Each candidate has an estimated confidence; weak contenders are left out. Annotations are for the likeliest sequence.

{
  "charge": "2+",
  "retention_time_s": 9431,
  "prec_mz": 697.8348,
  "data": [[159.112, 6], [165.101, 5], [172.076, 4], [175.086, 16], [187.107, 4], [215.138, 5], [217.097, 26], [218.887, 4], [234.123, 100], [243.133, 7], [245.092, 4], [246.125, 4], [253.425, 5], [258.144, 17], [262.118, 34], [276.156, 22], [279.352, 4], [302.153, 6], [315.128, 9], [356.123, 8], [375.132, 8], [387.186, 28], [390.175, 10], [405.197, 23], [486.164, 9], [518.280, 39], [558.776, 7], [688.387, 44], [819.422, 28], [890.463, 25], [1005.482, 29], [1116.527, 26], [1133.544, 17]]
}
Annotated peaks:
m/z 215.138: internal LE-CO
m/z 234.123: a2
m/z 243.133: internal LE
m/z 245.092: b2-NH3
m/z 258.144: y2-H2O
m/z 262.118: b2
m/z 276.156: y2
m/z 302.153: internal MGI
m/z 315.128: internal QDA
m/z 375.132: internal DAMG
m/z 387.186: y3-H2O
m/z 390.175: b3
m/z 405.197: y3
m/z 518.280: y4
m/z 688.387: y6
m/z 819.422: y7
m/z 890.463: y8
m/z 1005.482: y9
m/z 1116.527: y10-NH3
m/z 1133.544: y10
Peptide call: NFQDAMGILEEK 99%
Mods: none; Share of listed intensity explained: 82%; Observed mass: 1393.655 Da; Peptide ends: one end was not made by the enzyme; Residues the ladder does not order: N1-F2, G7-I8, E11-K12

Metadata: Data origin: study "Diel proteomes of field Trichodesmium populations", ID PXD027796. The sample: organism: Trichodesmium; material: colonies of mixed morphology; setting: open ocean surface, subtropical Atlantic; extract: SDS protein extract, tryptic digest. Cleaved with trypsin. The data come from Q Exactive HF.